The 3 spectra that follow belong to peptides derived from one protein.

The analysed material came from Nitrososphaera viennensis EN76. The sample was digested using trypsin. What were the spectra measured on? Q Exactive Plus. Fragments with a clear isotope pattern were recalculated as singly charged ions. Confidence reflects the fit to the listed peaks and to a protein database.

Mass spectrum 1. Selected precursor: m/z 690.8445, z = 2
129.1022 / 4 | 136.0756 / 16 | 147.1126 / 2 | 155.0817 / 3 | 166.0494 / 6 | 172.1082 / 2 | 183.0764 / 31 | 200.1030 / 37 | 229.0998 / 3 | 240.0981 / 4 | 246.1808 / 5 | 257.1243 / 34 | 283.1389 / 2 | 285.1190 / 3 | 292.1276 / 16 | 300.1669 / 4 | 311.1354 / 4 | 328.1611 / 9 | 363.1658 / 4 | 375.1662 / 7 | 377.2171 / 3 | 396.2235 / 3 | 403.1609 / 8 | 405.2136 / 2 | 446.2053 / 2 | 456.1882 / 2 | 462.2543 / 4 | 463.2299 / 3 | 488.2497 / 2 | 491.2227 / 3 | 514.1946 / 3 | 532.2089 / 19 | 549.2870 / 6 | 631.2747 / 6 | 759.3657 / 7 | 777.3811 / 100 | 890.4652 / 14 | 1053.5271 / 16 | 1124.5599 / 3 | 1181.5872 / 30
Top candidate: AQGAYIPMSTDVK
Confidence: near certain, 99%
Ion assignments: y1 147.1126, y2 246.1808, y4 462.2543, y5 549.2870, y7 777.3811, y8 890.4652, y9 1053.5271, y10 1124.5599, y11 1181.5872, b2 200.1030, b3 257.1243, b4 328.1611, b5 491.2227, y1-H2O 129.1022, y7-H2O 759.3657, b2-NH3 183.0764, b3-NH3 240.0981, b4-NH3 311.1354, a2 172.1082, a4 300.1669, a5 463.2299, int PM 229.0998, int GAY 292.1276, int GAYI 405.2136, int PMSTD 532.2089, int PMSTDV 631.2747, immonium Y 136.0756

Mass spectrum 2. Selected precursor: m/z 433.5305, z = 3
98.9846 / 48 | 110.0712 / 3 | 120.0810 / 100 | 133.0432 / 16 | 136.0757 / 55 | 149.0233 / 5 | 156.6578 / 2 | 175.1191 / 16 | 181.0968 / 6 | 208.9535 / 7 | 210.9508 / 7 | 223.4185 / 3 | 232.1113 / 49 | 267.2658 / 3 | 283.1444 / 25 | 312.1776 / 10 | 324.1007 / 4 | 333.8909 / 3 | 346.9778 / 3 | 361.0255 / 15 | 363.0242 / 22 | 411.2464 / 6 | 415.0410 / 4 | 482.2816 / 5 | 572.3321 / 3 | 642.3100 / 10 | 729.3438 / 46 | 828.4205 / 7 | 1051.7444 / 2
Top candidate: FYC(+57.02)VSC(+57.02)AVHR
Confidence: near certain, 99%
Ion assignments: y1 175.1191, y2 312.1776, y3 411.2464, y4 482.2816, y5 642.3100, y6 729.3438, y7 828.4205, a2 283.1444, int YC(+57.02) 324.1007, immonium H 110.0712, immonium F 120.0810, immonium C(cam) 133.0432, immonium Y 136.0757

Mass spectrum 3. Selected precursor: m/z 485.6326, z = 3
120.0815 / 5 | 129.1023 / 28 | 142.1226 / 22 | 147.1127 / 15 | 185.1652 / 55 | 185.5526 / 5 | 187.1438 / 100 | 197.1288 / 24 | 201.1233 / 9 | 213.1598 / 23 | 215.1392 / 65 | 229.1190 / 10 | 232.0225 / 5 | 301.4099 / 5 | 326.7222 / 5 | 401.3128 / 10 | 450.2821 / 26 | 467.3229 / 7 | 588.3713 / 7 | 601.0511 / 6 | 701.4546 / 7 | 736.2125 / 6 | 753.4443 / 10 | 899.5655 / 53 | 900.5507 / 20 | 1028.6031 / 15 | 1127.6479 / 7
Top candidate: ITLVEPTLAKELK
Confidence: near certain, 99%
Ion assignments: y1 147.1127, y5 588.3713, y6 701.4546, y8(2+) 450.2821, y9 1028.6031, b2 215.1392, y1-H2O 129.1023, b2-H2O 197.1288, a2 187.1438, int LV-CO 185.1652, int VE-CO 201.1233, int LV 213.1598, int VE 229.1190

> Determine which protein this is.
30S ribosomal protein S26e (rps26e, A0A060HHC6).

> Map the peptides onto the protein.
ITLVEPTLAKELK (42-54), AQGAYIPMSTDVK (55-67), FYCVSCAVHR (68-77).

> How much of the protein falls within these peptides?
36 of 95 amino acid residues (38%).